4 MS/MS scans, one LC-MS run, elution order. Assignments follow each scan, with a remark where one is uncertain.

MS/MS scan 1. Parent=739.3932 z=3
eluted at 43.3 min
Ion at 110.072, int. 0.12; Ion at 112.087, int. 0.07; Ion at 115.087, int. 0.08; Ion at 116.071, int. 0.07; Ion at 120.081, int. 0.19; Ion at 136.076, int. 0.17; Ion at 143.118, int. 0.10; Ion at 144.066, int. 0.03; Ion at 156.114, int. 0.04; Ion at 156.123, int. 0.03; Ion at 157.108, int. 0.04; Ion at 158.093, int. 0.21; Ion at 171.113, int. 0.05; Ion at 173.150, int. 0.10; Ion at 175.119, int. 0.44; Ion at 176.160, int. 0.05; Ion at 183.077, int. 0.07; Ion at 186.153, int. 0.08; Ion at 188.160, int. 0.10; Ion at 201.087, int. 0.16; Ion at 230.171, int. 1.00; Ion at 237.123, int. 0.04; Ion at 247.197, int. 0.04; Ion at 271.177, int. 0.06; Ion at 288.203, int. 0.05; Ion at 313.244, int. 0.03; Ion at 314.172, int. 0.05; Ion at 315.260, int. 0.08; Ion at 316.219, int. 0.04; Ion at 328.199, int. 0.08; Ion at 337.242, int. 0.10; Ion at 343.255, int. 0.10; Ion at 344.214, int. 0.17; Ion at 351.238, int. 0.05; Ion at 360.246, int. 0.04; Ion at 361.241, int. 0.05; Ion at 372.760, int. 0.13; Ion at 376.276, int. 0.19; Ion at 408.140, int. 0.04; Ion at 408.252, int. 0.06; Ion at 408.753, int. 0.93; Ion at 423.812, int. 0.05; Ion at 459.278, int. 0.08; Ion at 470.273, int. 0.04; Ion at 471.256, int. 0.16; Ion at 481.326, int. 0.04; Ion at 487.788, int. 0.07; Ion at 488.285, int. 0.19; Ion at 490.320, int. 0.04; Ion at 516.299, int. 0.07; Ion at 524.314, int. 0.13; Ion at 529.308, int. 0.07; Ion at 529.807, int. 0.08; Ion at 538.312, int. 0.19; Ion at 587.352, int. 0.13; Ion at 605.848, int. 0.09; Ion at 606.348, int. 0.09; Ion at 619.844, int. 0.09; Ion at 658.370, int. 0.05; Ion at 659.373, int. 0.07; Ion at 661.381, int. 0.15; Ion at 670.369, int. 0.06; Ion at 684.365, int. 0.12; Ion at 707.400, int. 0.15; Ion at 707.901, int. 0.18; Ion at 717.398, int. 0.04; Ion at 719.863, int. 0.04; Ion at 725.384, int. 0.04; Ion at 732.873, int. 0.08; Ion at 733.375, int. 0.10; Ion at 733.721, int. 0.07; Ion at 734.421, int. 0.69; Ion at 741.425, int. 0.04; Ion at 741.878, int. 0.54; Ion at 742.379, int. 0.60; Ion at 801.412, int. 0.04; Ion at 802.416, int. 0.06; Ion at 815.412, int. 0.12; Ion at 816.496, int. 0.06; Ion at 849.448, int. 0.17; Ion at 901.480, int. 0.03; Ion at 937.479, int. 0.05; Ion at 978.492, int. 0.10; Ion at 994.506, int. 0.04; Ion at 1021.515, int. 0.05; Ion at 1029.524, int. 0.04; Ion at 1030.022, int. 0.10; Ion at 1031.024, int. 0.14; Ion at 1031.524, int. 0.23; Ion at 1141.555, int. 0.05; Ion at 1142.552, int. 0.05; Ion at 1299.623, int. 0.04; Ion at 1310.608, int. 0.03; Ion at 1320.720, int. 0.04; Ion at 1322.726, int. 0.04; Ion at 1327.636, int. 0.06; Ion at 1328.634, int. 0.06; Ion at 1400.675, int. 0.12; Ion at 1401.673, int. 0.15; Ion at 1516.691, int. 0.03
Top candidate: (tmt)-NK(tmt)DTGTYEDFVE(me)GLR
Confidence: 0.90
Close rivals: none close
Error: +2.3 ppm; Backbone bonds with an ion: 13 of 14; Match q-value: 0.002; Protein match: Myosin light chain 3 (Myl3, P09542); Position in protein: 133-147; Measured neutral mass: 2215.158 Da
Annotated peaks: [(230.17, "intact tag"), (408.75, "b(3)^2"), (734.42, "y(6)"), (742.38, "b(9)^2+i"), (741.88, "b(9)^2"), (175.12, "y(1)"), (158.09, "y(1)-NH3"), (120.08, "Imm-F"), (488.29, "y(4)"), (538.31, "b(6)^2"), (136.08, "Imm-Y"), (344.21, "b(1)"), (849.45, "y(7)"), (201.09, "internal E(me)G"), (471.26, "y(4)-NH3"), (1401.67, "y(12)+i"), (587.35, "y(5)"), (684.37, "b(8)^2"), (815.41, "b(10)^2"), (1400.68, "y(12)"), (733.38, "b(9)-H2O^2+i"), (143.12, "internal GL-CO"), (978.49, "y(8)"), (619.84, "b(7)^2"), (529.81, "b(6)-H2O^2+i"), (459.28, "b(4)^2"), (328.20, "y(3)-NH3"), (732.87, "b(9)-H2O^2"), (112.09, "Imm-R-NH3"), (487.79, "b(5)^2"), (733.72, "precursor-NH3^3"), (183.08, "internal E(me)G-H2O"), (529.31, "b(6)-H2O^2"), (816.50, "b(3)"), (271.18, "y(2)-NH3"), (351.24, "b(2)^2"), (171.11, "internal GL"), (1142.55, "y(9)+i"), (314.17, "internal E(me)GL"), (1141.56, "y(9)"), (288.20, "y(2)"), (717.40, "y(6)-NH3"), (157.11, "y(1)-H2O"), (470.27, "y(4)-H2O"), (1299.62, "y(11)"), (316.22, "a(1)"), (408.14, "internal YED")]

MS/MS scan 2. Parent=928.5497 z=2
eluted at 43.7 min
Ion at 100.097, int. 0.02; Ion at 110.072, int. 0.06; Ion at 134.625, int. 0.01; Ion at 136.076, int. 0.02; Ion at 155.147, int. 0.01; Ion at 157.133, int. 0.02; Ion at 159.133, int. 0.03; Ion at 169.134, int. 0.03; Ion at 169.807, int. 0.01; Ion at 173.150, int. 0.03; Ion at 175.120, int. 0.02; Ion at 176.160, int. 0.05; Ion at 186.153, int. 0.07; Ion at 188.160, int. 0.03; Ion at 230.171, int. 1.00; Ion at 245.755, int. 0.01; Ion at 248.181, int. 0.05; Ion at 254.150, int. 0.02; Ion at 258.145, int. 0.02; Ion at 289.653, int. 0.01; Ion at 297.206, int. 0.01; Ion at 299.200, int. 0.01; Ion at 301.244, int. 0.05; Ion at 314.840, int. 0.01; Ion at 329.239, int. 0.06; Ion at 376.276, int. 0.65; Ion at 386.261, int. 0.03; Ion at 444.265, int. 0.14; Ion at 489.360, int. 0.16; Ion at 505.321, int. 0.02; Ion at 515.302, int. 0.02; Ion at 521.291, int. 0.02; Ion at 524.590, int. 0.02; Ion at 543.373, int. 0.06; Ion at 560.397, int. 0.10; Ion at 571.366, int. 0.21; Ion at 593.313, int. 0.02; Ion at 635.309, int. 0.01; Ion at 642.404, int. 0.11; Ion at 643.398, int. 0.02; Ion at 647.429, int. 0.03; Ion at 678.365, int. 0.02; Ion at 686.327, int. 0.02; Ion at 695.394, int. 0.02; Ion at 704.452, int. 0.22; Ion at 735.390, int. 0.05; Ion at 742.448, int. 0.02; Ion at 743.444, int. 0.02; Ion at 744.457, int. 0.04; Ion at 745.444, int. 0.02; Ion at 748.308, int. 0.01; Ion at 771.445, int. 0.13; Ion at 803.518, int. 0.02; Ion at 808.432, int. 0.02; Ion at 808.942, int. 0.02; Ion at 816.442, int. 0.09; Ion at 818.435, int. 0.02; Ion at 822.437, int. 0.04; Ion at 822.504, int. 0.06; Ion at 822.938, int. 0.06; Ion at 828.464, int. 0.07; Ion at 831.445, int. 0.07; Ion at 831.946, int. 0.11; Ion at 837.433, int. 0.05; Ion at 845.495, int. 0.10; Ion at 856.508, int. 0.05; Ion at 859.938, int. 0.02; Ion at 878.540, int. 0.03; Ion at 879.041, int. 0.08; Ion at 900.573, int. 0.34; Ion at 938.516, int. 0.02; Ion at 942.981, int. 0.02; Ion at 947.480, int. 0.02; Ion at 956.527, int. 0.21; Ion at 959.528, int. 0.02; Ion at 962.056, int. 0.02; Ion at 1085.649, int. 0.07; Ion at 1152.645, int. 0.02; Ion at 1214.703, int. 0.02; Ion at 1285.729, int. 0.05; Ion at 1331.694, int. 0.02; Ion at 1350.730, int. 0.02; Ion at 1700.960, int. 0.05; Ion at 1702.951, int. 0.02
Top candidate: (tmt)-LK(succ)AEGQPVGSALK(tmt)
Confidence: 0.90
Close rivals: none close
Error: +1.5 ppm; Backbone bonds with an ion: 11 of 12; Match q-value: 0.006; Protein match: Leucine-rich PPR motif-containing protein, mitochondrial (Lrpprc, Q6PB66); Position in protein: 670-682; Measured neutral mass: 1855.085 Da
Annotated peaks: [(230.17, "intact tag"), (376.28, "y(1)"), (900.57, "y(7)"), (704.45, "y(5)"), (571.37, "b(2)"), (956.53, "b(6)"), (489.36, "y(2)"), (771.45, "b(4)"), (642.40, "b(3)"), (560.40, "y(3)"), (828.46, "b(5)"), (1085.65, "y(9)"), (543.37, "a(2)"), (1285.73, "y(11)"), (647.43, "y(4)"), (254.15, "internal PVG"), (1214.70, "y(10)"), (938.52, "b(6)-H2O"), (803.52, "y(6)"), (1152.65, "b(8)")]

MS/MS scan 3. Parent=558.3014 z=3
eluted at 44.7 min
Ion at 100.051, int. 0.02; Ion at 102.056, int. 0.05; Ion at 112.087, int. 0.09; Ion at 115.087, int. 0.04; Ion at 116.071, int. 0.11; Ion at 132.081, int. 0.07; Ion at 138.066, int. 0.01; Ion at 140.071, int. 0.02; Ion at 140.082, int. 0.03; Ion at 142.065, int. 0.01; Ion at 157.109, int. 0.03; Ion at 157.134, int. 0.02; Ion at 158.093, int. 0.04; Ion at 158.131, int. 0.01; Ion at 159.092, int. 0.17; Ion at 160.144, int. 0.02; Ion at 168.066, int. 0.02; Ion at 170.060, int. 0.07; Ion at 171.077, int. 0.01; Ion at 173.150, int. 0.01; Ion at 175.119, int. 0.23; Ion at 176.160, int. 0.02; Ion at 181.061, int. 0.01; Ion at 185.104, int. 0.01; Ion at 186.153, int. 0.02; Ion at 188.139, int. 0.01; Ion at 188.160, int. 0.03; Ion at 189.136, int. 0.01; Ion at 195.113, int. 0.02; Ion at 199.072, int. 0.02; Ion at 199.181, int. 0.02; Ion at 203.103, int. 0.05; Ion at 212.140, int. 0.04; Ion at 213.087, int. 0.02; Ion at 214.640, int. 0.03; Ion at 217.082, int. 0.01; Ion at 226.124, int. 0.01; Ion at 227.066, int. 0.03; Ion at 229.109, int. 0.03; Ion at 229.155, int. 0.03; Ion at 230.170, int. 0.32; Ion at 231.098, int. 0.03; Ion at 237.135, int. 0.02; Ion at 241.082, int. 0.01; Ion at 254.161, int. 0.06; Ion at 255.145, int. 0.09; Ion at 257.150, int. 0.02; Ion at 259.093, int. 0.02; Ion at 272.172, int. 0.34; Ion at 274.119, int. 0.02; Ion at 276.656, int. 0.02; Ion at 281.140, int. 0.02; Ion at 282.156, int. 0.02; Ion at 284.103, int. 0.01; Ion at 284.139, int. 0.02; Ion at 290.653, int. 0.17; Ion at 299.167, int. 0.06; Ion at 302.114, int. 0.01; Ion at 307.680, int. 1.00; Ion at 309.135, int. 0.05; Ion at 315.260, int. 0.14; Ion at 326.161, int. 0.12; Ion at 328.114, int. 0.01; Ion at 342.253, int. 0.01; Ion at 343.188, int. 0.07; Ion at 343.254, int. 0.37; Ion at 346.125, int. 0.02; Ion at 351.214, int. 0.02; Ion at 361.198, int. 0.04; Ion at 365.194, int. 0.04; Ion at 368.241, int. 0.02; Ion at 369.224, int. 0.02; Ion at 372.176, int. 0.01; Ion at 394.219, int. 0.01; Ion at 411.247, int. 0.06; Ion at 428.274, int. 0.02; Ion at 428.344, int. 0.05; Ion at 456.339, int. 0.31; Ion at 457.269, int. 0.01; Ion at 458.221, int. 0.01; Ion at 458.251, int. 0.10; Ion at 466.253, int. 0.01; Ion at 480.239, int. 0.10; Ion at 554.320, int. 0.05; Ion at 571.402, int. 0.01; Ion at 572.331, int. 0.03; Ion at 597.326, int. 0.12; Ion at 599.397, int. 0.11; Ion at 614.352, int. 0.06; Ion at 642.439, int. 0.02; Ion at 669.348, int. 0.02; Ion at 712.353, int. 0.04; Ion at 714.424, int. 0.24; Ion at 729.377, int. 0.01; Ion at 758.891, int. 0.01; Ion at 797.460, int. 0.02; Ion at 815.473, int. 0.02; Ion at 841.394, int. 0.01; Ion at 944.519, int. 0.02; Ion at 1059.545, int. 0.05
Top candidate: (tmt)-LIE(me)DTEDWRPR
Confidence: 0.90
Close rivals: none close
Error: +2.4 ppm; Backbone bonds with an ion: 10 of 10; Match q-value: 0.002; Protein match: PDZ and LIM domain protein 5 (Pdlim5, Q8CI51); Position in protein: 264-274; Measured neutral mass: 1671.882 Da
Annotated peaks: [(307.68, "y(4)^2"), (343.25, "b(1)"), (272.17, "y(2)"), (230.17, "intact tag"), (456.34, "b(2)"), (714.42, "b(4)"), (175.12, "y(1)"), (159.09, "Imm-W"), (315.26, "a(1)"), (597.33, "y(4)-NH3"), (599.40, "b(3)"), (480.24, "y(7)^2"), (255.15, "y(2)-NH3"), (112.09, "Imm-R-NH3"), (343.19, "internal WR"), (254.16, "y(2)-H2O"), (411.25, "y(3)-NH3"), (614.35, "y(4)"), (299.17, "y(4)-NH3^2"), (1059.55, "b(7)"), (428.34, "a(2)"), (203.10, "internal TE-CO"), (102.06, "Imm-E"), (712.35, "y(5)-NH3"), (365.19, "y(5)^2"), (158.09, "y(1)-NH3"), (231.10, "internal TE"), (229.16, "internal IE(me)-CO"), (157.11, "y(1)-H2O"), (214.64, "y(3)^2"), (199.07, "internal DT-H2O"), (259.09, "internal E(me)D"), (274.12, "internal DW-CO"), (797.46, "b(5)-H2O"), (346.13, "internal DTE"), (815.47, "b(5)"), (944.52, "b(6)"), (213.09, "internal TE-H2O"), (257.15, "internal IE(me)"), (428.27, "y(3)"), (241.08, "internal E(me)D-H2O"), (841.39, "y(6)-NH3"), (328.11, "internal DTE-H2O"), (372.18, "internal IE(me)D"), (729.38, "y(5)"), (217.08, "internal DT"), (302.11, "internal DW"), (571.40, "a(3)")]

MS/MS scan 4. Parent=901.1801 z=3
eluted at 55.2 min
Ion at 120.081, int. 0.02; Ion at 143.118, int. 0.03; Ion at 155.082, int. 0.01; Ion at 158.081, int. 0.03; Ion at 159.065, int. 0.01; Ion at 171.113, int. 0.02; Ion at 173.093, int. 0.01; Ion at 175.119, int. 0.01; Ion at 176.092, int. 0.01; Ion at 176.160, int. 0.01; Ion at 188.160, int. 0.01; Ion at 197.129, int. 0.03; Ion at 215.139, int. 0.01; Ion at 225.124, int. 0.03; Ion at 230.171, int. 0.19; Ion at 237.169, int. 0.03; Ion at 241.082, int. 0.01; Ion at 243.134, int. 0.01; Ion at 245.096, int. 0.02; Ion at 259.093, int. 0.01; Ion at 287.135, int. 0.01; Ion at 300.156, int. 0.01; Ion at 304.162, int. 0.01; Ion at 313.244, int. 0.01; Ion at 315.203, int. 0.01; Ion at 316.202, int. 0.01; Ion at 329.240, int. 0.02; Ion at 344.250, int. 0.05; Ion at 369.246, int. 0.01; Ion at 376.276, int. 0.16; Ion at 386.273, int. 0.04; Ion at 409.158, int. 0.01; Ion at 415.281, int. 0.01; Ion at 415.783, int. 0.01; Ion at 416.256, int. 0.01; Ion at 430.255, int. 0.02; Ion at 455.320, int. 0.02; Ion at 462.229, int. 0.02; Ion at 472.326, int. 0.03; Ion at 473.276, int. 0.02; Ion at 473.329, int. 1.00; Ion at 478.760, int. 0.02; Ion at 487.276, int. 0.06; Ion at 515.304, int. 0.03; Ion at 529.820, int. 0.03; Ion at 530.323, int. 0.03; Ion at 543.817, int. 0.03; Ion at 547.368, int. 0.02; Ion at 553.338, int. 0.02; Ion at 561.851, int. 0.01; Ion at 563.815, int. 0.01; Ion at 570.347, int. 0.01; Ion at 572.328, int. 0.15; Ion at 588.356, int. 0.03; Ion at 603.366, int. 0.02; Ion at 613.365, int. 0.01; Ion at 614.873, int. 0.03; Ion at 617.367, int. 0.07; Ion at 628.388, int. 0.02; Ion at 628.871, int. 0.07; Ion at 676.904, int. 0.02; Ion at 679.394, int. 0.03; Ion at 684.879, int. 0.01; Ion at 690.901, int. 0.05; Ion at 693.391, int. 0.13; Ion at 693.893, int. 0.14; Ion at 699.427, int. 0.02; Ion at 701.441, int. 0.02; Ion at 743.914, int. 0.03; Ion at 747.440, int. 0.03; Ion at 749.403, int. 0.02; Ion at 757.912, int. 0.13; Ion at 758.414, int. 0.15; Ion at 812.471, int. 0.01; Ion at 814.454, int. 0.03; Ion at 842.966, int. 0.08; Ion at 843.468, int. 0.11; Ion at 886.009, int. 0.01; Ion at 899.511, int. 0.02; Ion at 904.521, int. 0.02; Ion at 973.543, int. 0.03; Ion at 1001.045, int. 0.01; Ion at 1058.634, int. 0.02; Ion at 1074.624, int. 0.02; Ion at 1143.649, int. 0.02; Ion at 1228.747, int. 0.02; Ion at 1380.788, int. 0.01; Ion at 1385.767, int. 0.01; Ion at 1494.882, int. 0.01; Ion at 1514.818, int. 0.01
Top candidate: (tmt)-GEGALVSQK(tmt)AQVGMVEADPK(tmt)
Confidence: 0.25
Close rivals: (tmt)-DIAERIAQVC(cam)LEEK(tmt)N(deam)PK(tmt) - 0.15
Measured neutral mass: 2700.518 Da
Annotated peaks, assuming the first: [(473.33, "y(2)"), (230.17, "intact tag"), (376.28, "y(1)"), (237.17, "y(2)^2"), (588.36, "y(3)"), (973.54, "y(14)^2"), (1143.65, "y(18)^2"), (455.32, "y(2)-H2O"), (300.16, "internal VEA"), (570.35, "y(3)-H2O")]

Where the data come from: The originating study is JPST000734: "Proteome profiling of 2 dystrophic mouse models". The biological source of the sample is Mus musculus. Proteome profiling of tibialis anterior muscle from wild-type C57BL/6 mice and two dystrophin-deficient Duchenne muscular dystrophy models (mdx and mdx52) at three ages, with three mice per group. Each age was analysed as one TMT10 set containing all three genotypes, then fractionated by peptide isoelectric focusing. The sample: strain: C57BL/6 background; material: tibialis anterior muscle; health: mixed: healthy and Duchenne muscular dystrophy models; time: 16 weeks of age; multiplexed genotypes: wild type, mdx, mdx52 (3 mice each); fraction: IEF fraction 52. Digestion was done with trypsin. Acquired on Q Exactive with HCD.